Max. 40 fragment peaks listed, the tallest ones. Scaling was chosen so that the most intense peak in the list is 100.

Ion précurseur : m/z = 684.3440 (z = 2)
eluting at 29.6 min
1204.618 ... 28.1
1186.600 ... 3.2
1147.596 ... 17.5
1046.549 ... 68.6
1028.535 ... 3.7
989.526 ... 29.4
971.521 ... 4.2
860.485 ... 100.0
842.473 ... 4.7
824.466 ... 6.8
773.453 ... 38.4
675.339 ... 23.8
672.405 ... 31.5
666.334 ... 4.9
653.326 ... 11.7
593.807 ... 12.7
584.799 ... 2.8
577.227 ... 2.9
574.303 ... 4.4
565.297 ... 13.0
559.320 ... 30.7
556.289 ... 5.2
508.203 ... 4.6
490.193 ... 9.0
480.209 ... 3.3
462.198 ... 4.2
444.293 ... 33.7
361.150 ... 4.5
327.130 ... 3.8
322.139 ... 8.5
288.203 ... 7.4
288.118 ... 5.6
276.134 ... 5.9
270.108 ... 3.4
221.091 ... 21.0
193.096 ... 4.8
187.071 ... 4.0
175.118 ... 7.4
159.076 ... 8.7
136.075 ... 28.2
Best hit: YGTGQ[Deamidated]STLDGVIR, 0.99
Formula: C58H94N16O22
Share of listed intensity explained: 93%
Measured neutral mass: 1366.673 Da
Order taken from the database: G10-V11
Peaks accounted for: 136.075 = Y immonium, 159.076 = int GT, 175.118 = y1, 187.071 = int GQ[Deamidated], 193.096 = a2, 221.091 = b2, 270.108 = int TGQ[Deamidated]-H2O, 288.118 = int TGQ[Deamidated], 288.203 = y2, 322.139 = b3, 361.150 = b4-H2O, 444.293 = y4, 480.209 = a5, 490.193 = b5-H2O, 508.203 = b5, 559.320 = y5, 565.297 = y11-H2O²⁺, 574.303 = y11²⁺, 577.227 = b6-H2O, 593.807 = y12-H2O²⁺, 672.405 = y6, 675.339 = prec-H2O²⁺, 773.453 = y7, 842.473 = y8-H2O, 860.485 = y8, 971.521 = y9-H2O, 989.526 = y9, 1028.535 = y10-H2O, 1046.549 = y10, 1147.596 = y11, 1186.600 = y12-H2O, 1204.618 = y12

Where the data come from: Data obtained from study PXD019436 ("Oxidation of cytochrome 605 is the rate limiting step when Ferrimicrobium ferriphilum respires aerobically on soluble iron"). The sample was sourced from Ferrimicrobium acidiphilum DSM 19497. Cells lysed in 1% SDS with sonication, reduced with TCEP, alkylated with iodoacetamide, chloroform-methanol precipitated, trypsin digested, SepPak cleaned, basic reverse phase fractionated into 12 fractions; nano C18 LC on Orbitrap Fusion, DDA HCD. Recorded for this sample: strain: DSM 19497; material: cells. The sample was digested using trypsin. The peptide ions were fragmented by HCD; the mass spectrometer was Orbitrap Fusion.